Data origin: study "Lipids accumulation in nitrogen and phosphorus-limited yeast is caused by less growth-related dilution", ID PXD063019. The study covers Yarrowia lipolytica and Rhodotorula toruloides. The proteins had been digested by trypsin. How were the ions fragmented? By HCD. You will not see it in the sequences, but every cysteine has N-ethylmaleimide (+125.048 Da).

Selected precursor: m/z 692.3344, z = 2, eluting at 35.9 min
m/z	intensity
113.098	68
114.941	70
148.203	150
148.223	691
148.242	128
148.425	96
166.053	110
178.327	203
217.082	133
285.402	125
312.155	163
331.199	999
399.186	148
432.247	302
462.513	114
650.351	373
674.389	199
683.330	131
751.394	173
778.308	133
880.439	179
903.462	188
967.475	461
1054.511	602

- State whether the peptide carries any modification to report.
  None to report.

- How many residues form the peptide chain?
  Residue count: 13.

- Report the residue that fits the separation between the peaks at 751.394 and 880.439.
  The gap equals 129.045 and corresponds to glutamate (E), which has a residue mass of 129.043.

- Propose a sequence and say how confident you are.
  {"ESLSSETPAAYTK": "99%"}

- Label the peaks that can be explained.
  y6+ 650.351 | y7+ 751.394 | y8+ 880.439 | y9+ 967.475 | y10+ 1054.511 | b2+ 217.082 | b3-H2O+ 312.155 | b4-H2O+ 399.186 | p-H2O++ 683.330